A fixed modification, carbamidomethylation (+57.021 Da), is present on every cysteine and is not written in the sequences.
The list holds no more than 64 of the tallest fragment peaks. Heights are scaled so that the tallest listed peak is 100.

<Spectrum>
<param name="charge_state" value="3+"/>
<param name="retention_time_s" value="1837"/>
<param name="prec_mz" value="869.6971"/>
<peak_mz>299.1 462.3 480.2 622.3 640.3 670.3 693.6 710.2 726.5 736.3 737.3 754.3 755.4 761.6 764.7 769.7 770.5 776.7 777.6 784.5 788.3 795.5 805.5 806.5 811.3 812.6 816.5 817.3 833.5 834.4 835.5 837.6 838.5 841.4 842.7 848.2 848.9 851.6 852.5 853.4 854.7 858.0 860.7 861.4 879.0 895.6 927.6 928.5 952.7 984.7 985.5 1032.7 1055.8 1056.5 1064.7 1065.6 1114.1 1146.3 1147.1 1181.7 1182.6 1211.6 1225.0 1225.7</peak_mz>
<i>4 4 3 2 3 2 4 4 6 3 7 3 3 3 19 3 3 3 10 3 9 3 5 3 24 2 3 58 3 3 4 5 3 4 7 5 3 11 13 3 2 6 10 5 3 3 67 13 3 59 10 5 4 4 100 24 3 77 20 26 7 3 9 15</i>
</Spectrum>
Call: SASAYCNPSMQAEM[+15.9949]HMEQSLYR
Confidence in the match: low, 50%
Other candidates: SASAYCNPSMQAEMHM[+15.9949]EQSLYR (low, 40%)
Neutral mass: 2606.069 Da
Assigned peaks (best match): b4-H2O (299.1) | b5-H2O (462.3) | b5 (480.2) | b6-H2O (622.3) | b6 (640.3) | b7-H2O (736.3) | b7-NH3 (737.3) | b7 (754.3) | y18+++ (764.7) | y19+++ (788.3) | y6 (795.5) | y20+++ (817.3) | y13++ (835.5) | b15++ (841.4) | b8 (851.6) | y14++ (879.0) | y15++ (927.6) | y16++ (984.7) | y17++ (1064.7) | y18++ (1146.3) | y19++ (1181.7) | y20++ (1225.0)

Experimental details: Sample details: run type: standard; material: synthetic tryptic peptide pool. Spectra were recorded on Orbitrap Fusion ETD using CID fragmentation. Fragment m/z values are accurate only to about 0.5. The sample consists of synthetic peptides.